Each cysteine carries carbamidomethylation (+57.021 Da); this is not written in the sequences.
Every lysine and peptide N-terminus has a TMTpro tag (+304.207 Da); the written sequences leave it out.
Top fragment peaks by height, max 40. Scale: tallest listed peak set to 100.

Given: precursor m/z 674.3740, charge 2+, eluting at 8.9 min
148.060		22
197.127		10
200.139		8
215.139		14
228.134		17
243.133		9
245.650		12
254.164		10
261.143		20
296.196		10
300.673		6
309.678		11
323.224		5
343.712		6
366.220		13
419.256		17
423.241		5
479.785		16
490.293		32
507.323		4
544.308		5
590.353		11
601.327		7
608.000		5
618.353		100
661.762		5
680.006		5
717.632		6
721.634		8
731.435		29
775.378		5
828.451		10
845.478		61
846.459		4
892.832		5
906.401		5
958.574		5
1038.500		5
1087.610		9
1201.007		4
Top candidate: NAQLNIELE (99%)
Modified residues: only the fixed ones
Chemical formula: C52[13C]7H99N13[15N]2O20
Mass error: -2.4 ppm
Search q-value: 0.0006
From protein: Nicotinamide phosphoribosyltransferase (NAMPT, P43490)
Neutral mass: 1346.733 Da
Peptide ends: one end was not made by the enzyme
Stretches of unproven order: I6-E7
Peaks accounted for: 148.060: y1+, 200.139: internal LN-CO, 228.134: internal LN, 243.133: y2-H2O+, 261.143: y2+, 419.256: b1+, 490.293: b2+, 590.353: a3+, 601.327: b3-NH3+, 618.353: b3+, 731.435: b4+, 828.451: b5-NH3+, 845.478: b5+, 1087.610: b7+

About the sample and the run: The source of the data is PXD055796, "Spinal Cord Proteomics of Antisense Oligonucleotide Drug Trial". Organism of origin: Homo sapiens. Sample details: run type: fraction series; material: spinal cord tissue; extract: high-pH reversed-phase peptide fraction; fraction: 56. Proteolysis was carried out with trypsin. Peptides were fragmented with HCD and the spectra were recorded on Orbitrap Astral.